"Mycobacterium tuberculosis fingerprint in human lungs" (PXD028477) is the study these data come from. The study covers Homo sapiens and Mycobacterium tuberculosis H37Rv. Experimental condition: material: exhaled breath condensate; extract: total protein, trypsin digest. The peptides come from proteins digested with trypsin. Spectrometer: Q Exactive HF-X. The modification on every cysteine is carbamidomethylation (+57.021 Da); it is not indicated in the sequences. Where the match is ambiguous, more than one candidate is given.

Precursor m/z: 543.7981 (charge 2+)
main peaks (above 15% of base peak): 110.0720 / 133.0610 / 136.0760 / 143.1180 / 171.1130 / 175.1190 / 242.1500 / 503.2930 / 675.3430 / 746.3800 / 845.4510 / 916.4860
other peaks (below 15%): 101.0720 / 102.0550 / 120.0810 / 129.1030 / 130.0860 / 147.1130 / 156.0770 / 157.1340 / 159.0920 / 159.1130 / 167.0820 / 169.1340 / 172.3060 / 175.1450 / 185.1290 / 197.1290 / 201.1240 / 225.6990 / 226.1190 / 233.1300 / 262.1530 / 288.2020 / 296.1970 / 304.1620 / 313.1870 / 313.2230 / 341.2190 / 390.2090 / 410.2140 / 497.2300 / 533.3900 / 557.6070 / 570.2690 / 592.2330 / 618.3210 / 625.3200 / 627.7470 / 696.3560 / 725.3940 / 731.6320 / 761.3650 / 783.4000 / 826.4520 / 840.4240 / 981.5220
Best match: AVAVAGDISQR (99%)
PTMs: none
Chemical formula: C45H79N15O16
Monoisotopic mass: 1085.5829 Da
Mass error: -1.2 ppm
Explained intensity: 63%
Bond coverage: 8 of 10
From protein: Hydroxyacyl-CoA dehydrogenase ChsB1 (chsB1, O53547)
Protein positions: 76-86
Organism: Mycobacterium tuberculosis
Order taken from the database: A1-V2, S9-Q10
Peaks accounted for: y1 +R = 175.1190, y3 +SQ = 390.2090, y4 +I = 503.2930, y5 +D = 618.3210, y6 +G = 675.3430, y7 +A = 746.3800, y8 +V = 845.4510, y9 +A = 916.4860, b2 +AV = 171.1130, b3 +A = 242.1500, b4 +V = 341.2190, a2 = 143.1180, a4 = 313.2230, internal-IS = 201.1240, imm. Q = 101.0720